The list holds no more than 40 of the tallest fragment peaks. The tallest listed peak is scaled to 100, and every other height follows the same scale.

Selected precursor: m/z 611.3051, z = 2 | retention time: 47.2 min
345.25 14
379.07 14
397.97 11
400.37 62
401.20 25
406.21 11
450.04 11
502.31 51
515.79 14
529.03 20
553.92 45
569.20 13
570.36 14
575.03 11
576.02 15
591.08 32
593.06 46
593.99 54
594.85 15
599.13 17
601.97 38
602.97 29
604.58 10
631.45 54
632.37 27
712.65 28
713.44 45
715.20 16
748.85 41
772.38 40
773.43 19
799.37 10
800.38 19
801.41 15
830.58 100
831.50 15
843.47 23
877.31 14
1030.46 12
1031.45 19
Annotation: {"345.25": "y(3) +GLR", "715.20": "y(7)", "772.38": "y(8) +G", "843.47": "y(9) +A", "502.31": "y(10) 2+ +C[Carbamidomethyl]", "576.02": "y(11) 2+ +F", "379.07": "b(3) +AFC[Carbamidomethyl]", "450.04": "b(4) +A", "877.31": "b(9)", "601.97": "precursor-H2O 2+", "773.43": "y(8) iso1"}
Putative IDs: {"AFC[Carbamidomethyl]AGGDVVGLR": "confident"}
Share of listed intensity explained: 24%
Precursor neutral mass: 1220.596 Da

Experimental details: The peptides come from proteins digested with trypsin. Frag. method: CID. Expect fragment mass errors of up to 0.5 m/z.